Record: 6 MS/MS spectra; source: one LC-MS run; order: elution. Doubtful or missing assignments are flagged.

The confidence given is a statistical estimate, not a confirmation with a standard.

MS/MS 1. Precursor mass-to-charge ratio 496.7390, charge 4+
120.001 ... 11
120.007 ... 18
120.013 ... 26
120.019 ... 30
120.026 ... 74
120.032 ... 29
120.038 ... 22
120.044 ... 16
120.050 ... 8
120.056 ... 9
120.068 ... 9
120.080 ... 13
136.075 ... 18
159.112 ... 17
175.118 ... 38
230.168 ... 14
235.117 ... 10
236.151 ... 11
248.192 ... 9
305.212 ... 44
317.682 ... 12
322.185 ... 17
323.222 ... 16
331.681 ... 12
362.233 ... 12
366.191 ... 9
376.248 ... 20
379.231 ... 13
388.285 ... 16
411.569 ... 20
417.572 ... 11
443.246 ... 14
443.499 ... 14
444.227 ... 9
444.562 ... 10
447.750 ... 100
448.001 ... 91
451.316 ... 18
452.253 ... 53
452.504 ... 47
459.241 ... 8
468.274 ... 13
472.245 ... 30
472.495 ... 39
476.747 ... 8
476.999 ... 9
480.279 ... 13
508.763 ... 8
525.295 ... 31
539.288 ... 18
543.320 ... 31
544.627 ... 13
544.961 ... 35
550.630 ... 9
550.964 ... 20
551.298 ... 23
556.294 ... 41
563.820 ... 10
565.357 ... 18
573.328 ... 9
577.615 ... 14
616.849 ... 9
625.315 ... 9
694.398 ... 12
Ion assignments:
175.118,y_1
322.185,y_2
459.241,y_3
556.294,y_4
468.274,b_1
525.295,b_2
331.681,b_3++
625.315,y_5-H3PO4
366.191,b_4-H3PO4++
472.245,precursor-H3PO4++++
120.080,Imm-F
136.075,Imm-Y
305.212,intact tag
472.495,precursor-H3PO4++++ 13C
Peptide candidates:
- (tmtpro)-YGHS(ph)K(tmtpro)S(ph)PHFR (secure)
Explained intensity: 23%
Bonds covered: 7 of 9

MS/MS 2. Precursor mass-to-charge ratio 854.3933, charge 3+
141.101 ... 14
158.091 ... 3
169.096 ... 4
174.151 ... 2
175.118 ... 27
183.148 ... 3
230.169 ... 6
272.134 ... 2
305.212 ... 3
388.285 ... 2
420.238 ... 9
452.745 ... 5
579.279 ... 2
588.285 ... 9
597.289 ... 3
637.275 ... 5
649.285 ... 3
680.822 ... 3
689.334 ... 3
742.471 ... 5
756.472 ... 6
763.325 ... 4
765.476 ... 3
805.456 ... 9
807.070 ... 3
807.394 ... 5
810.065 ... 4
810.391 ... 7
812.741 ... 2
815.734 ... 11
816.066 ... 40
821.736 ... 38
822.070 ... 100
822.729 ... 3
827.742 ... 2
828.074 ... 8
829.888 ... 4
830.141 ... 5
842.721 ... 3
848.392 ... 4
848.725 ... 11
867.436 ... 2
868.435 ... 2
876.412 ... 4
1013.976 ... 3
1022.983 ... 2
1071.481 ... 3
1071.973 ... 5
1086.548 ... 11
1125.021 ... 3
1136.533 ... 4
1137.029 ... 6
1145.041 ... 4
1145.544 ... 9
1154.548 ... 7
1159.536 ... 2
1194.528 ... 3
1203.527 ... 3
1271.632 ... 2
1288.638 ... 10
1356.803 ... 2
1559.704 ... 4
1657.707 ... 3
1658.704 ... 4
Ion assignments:
175.118,y_1
649.285,y_6
763.325,y_7
876.412,y_8
1086.548,y_10
1288.638,y_12
1657.707,y_15
420.238,b_1
452.745,b_5++
1071.481,b_6
637.275,b_8++
1136.533,b_18++
158.091,y_1-NH3
272.134,y_2-H2O
1559.704,y_15-H3PO4
588.285,b_8-H3PO4++
689.334,b_10-H3PO4++
1145.041,b_19-H3PO4++
821.736,precursor-H3PO4+++
848.392,precursor-H2O+++
848.725,precursor-NH3+++
305.212,intact tag
822.070,precursor-H3PO4+++ 13C
1137.029,b_18++ 13C
1145.544,b_19-H3PO4++ 13C
1658.704,y_15 13C
Peptide candidates:
- (tmtpro)-DGRRDS(ph)SDTTPLLNGSSQDR (favoured)
- (tmtpro)-DGRRDSS(ph)DTTPLLNGSSQDR (outside chance)
Localization is not certain.

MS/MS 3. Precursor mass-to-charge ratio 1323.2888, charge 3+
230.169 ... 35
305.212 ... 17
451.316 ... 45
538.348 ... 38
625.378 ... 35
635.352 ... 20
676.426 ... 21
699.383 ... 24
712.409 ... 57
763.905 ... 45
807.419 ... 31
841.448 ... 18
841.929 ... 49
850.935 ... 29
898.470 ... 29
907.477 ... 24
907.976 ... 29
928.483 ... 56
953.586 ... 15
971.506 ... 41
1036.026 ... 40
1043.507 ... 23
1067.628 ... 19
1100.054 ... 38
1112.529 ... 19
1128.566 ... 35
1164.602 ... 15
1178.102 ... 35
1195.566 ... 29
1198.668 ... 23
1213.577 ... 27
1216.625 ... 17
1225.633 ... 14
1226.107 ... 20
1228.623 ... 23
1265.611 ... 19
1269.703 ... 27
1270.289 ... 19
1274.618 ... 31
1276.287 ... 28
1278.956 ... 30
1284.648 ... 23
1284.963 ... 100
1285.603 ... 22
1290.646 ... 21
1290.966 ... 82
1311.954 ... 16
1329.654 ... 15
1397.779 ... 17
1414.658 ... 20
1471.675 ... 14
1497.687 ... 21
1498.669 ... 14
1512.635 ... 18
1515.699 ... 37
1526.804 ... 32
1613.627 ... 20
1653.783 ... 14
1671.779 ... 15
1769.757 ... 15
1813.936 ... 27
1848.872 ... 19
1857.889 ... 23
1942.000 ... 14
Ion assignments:
451.316,y_1
538.348,y_2
625.378,y_3
712.409,y_4
841.448,y_5
928.483,y_6
1043.507,y_7
1512.635,y_11
1769.757,y_14
953.586,b_3
1067.628,b_4
1198.668,b_5
1269.703,b_6
635.352,b_6++
699.383,b_7++
1526.804,b_8
763.905,b_8++
807.419,b_9++
850.935,b_10++
1813.936,b_11
907.477,b_11++
1942.000,b_12
971.506,b_12++
1036.026,b_13++
1100.054,b_14++
1128.566,b_15++
1178.102,b_16++
1228.623,b_17++
1112.529,y_8-H3PO4
1213.577,y_9-H3PO4
1414.658,y_11-H3PO4
1515.699,y_12-H3PO4
1671.779,y_14-H3PO4
841.929,b_10-H2O++
898.470,b_11-H2O++
305.212,intact tag
907.976,b_11++ 13C
Peptide candidates:
- (tmtpro)-SK(tmtpro)ENMAQESSIQEQGVTSNTS(ph)DSESSSK(tmtpro) (probable)
Explained intensity: 61%
Bonds covered: 22 of 27

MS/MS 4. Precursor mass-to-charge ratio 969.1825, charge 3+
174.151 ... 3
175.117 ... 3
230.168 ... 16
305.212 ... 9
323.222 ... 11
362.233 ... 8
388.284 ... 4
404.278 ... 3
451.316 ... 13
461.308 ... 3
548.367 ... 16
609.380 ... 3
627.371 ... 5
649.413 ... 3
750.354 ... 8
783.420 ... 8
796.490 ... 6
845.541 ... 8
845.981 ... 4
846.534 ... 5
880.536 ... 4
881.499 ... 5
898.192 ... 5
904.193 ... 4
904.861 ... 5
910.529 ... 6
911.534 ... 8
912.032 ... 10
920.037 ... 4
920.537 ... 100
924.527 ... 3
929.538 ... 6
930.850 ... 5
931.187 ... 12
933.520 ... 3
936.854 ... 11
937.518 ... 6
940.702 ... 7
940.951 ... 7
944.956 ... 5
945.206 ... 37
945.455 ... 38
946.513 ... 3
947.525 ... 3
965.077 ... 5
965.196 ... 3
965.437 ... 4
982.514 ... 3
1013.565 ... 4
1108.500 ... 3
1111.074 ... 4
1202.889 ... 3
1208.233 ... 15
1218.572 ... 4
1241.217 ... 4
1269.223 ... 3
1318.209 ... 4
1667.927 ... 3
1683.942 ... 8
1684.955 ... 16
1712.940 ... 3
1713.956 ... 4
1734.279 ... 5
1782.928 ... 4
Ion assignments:
451.316,y_1
548.367,y_2
649.413,y_3
845.541,y_5
362.233,b_1
627.371,b_4
783.420,b_6-H3PO4
305.212,intact tag
Peptide candidates:
- (tmtpro)-GPPASS(ph)PAPAPK(tmtpro)FS(ph)PVTPK(tmtpro) (favoured)
- (tmtpro)-GPPAS(ph)SPAPAPK(tmtpro)FS(ph)PVTPK(tmtpro) (outside chance)
Localization is not certain.

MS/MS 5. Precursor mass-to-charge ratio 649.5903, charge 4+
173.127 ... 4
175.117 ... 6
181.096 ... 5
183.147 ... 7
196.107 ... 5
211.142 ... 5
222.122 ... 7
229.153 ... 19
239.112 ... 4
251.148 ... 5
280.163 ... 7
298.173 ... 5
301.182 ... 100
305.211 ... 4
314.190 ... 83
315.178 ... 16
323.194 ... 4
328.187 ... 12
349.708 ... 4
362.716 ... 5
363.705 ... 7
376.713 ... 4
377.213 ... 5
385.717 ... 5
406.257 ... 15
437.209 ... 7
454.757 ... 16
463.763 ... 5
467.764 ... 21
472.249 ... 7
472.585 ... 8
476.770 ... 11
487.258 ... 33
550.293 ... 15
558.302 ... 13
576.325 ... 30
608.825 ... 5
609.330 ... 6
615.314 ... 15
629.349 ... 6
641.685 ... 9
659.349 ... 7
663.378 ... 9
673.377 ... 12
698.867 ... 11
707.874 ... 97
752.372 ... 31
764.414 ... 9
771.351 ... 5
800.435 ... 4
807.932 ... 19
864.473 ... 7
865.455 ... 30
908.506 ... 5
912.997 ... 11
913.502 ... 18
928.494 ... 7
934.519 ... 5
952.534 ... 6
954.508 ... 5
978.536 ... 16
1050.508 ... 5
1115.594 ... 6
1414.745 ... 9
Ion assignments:
175.117,y_1
487.258,y_5
615.314,y_6
752.372,y_7
865.455,y_8
978.536,y_9
1115.594,y_10
558.302,y_10++
608.825,y_11++
659.349,y_12++
1414.745,y_13
707.874,y_13++
472.249,y_13+++
764.414,y_14++
807.932,y_15++
864.473,y_16++
912.997,y_17++
406.257,b_1
771.351,b_4
698.867,y_13-H2O++
576.325,b_3-H3PO4
673.377,b_4-H3PO4
1050.508,b_7-H2O
183.147,int. PL-CO
211.142,int. PL
239.112,int. TH
251.148,int. HL
280.163,int. PLS-H2O
298.173,int. PLS
437.209,int. PTTH
550.293,int. PTTHL
663.378,int. PTTHLI
305.211,intact tag
472.585,y_13+++ 13C
609.330,y_11++ 13C
913.502,y_17++ 13C
Peptide candidates:
- (tmtpro)-TTS(ph)PPLSIPTTHLIHQPAGSR (probable)
- (tmtpro)-TT(ph)SPPLSIPTTHLIHQPAGSR (outside chance)
Localization is not certain.
Explained intensity: 57%
Bonds covered: 15 of 20

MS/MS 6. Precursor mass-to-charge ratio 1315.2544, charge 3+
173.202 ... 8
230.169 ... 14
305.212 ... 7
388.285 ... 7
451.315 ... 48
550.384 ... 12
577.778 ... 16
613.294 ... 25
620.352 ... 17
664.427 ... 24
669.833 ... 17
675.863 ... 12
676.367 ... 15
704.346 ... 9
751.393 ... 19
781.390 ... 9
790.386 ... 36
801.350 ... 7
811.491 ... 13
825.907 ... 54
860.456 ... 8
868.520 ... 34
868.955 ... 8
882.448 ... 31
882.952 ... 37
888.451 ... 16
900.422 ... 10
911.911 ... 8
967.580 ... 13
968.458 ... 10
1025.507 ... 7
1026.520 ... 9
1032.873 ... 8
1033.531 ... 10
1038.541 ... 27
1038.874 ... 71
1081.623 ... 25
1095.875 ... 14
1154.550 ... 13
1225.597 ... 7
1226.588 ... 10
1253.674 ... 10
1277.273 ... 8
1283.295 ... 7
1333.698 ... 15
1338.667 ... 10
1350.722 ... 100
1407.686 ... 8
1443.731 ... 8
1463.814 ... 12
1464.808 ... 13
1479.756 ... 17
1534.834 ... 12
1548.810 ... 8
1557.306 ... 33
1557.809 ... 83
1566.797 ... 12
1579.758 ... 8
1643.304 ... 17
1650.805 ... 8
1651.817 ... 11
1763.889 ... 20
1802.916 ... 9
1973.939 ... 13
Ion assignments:
451.315,y_1
751.393,b_4
1225.597,b_8
1338.667,b_9
1650.805,b_12
1033.531,y_7-H3PO4
305.212,intact tag
1651.817,b_12 13C
Peptide candidates:
- (tmtpro)-NFNASWNSIPNTNDPC(cam)ADNYRGSAPES(ph)EK(tmtpro) (uncertain)
- (tmtpro)-NFNASWNSIPNTNDPC(cam)ADNYRGS(ph)APESEK(tmtpro) (outside chance)
Localization is not certain.

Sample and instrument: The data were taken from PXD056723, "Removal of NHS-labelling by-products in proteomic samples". The study's record names Homo sapiens and Bos taurus. Conditions of this sample: strain: Expi293; material: cell line tryptic peptides; treatment: pooled quench conditions; extract: phosphopeptide enriched (Zr IMAC); pooled channels: Tris, hydroxylamine, methylamine quench. The sample was digested using trypsin. Spectra were recorded on Orbitrap Ascend using HCD fragmentation.